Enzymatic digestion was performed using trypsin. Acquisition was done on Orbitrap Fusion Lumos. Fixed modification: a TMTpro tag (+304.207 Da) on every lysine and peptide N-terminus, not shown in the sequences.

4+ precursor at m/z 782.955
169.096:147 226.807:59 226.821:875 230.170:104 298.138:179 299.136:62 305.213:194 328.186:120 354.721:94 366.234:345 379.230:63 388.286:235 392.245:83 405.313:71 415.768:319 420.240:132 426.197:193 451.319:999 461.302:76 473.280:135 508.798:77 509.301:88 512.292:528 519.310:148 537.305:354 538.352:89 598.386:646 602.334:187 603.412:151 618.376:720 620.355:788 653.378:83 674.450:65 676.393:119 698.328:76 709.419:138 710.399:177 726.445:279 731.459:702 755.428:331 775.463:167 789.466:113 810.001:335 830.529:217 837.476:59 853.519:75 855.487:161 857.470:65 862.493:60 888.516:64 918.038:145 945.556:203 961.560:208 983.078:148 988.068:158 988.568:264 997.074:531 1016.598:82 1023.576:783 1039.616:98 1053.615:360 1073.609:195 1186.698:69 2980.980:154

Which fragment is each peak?
y1 451.319
y2 598.386
y3 726.445
y4 855.487
y6 1023.576
y6^2 512.292
y19^4 653.378
b1 420.240
b2 519.310
b3 618.376
b4 731.459
b5 830.529
b6 945.556
b7 1016.598
b8 1073.609
b9 1186.698
b10^2 810.001
b11^2 853.519
b12^2 918.038
b13^2 961.560
b14^2 997.074
b15^2 1053.615
y3-NH3 709.419
y4-H2O 837.476
b14-H2O^2 988.068
b14-NH3^2 988.568
a1 392.245
PA internal 169.096
PAE internal 298.138
LVD internal 328.186
PAEQ internal 426.197
GLK internal 603.412
AGLK internal 674.450
tag ion 305.213

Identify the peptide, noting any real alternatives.
DVVLVDAGLKSESAIPAEQFK (0.99)